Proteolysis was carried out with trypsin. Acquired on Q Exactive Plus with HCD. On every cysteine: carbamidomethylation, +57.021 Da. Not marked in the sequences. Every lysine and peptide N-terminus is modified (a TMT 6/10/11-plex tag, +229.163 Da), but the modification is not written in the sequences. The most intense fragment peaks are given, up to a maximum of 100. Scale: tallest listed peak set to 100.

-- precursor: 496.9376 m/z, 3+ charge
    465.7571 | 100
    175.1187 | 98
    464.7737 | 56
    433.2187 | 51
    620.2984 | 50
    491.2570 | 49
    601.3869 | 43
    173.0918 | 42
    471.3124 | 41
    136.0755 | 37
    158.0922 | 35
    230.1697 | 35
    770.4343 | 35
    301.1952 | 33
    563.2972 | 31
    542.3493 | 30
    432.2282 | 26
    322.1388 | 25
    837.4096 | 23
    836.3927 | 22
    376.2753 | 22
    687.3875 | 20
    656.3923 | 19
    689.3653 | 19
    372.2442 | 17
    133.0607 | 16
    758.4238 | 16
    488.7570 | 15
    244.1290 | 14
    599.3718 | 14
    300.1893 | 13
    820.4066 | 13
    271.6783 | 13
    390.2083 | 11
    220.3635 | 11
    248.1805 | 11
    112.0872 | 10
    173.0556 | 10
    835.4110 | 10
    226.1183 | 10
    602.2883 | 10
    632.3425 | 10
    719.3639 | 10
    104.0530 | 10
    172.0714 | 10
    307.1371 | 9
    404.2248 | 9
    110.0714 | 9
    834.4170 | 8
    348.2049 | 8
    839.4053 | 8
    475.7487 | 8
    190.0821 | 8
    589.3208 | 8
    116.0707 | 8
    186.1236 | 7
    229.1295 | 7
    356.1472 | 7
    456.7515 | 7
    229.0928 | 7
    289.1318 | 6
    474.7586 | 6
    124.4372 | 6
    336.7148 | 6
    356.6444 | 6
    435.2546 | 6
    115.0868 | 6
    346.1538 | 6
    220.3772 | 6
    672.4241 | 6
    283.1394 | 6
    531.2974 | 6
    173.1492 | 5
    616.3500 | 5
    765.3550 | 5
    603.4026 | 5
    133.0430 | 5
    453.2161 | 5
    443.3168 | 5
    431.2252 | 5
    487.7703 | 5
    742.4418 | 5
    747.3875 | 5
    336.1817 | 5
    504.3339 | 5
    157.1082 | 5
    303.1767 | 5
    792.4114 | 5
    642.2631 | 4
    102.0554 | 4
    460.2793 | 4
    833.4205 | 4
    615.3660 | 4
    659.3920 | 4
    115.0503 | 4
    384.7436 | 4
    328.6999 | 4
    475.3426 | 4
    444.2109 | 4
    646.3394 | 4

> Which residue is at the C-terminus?
Arginine [R].

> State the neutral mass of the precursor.
Result 1487.791 Da; calc: (m/z − 1.00728) × 3.

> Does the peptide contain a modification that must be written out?
Modifications to report: none.

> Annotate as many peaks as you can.
y1	175.1187
y2	303.1767
y3	390.2083
y4	491.2570
y5	620.2984
y6	719.3639
b2	372.2442
b3	471.3124
b4	542.3493
b5	599.3718
b6	656.3923
b7	770.4343
y1-H2O	157.1082
y1-NH3	158.0922
y5-H2O	602.2883
a3	443.3168
a7	742.4418
int(GGN)	229.0928
int(NVET)	444.2109
imm E	102.0554
imm R-NH3	112.0872
whole tag	230.1697

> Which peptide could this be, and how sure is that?
- AAVAGGNVETSQR (firm, 99%)

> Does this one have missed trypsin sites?
Missed sites: 0.

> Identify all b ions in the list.
b2, b3, b4, b5, b6 and b7.

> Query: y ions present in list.
y1, y2, y3, y4, y5 and y6.

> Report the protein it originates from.
Hydantoinase B/oxoprolinase family protein (E8L03_14580, A0ABX6NHM8), residues 328 to 340; number of other genes with the same peptide: 1.